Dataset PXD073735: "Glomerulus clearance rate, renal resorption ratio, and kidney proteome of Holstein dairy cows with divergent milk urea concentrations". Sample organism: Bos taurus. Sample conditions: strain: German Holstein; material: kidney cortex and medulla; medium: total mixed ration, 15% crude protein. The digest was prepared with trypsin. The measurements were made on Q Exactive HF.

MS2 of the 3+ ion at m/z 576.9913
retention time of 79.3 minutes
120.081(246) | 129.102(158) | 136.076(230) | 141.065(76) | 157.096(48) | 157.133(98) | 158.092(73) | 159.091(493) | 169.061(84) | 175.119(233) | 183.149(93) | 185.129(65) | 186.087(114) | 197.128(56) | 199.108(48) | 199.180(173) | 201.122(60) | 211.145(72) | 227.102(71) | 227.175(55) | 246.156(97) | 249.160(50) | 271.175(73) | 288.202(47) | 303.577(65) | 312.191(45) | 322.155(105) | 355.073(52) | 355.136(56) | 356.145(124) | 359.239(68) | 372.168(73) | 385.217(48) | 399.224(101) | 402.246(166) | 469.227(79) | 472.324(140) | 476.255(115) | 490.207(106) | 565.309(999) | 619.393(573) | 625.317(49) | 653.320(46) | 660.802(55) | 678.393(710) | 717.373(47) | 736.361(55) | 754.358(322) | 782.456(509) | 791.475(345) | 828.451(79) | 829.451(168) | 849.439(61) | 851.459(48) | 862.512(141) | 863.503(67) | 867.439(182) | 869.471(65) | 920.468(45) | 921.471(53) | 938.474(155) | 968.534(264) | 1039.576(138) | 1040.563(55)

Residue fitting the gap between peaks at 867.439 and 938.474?
The two peaks differ by 71.035; this matches alanine (A), residue mass 71.037.

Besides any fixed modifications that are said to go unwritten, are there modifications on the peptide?
No.

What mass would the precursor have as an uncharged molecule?
1727.952 Da, the result of (m/z minus 1.00728) times 3.

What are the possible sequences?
{"SPITPEELALIYNLR": "very strong, 99%"}

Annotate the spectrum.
{"175.119": "y1", "288.202": "y2", "402.246": "y3", "565.309": "y4", "678.393": "y5", "791.475": "y6", "862.512": "y7", "399.224": "b4", "625.317": "b6", "754.358": "b7", "867.439": "b8", "938.474": "b9", "158.092": "y1-NH3", "271.175": "y2-NH3", "385.217": "y3-NH3", "849.439": "b8-H2O", "920.468": "b9-H2O", "157.096": "a2", "157.133": "int(LA-CO)", "183.149": "int(PI-CO)", "185.129": "int(LA)", "199.108": "int(TP)", "199.180": "int(LI-CO)", "211.145": "int(PI)", "227.102": "int(PE)", "227.175": "int(LI)", "312.191": "int(PIT)", "356.145": "int(PEE)", "469.227": "int(PEEL)", "136.076": "immonium Y"}
Likely also present: ANWYFLLAR/2 at m/z 577.31, with b2 186.087, y2 246.156, y3 359.239, b3 372.168, y4 472.324, y5 619.393, y6 782.456, y7 968.534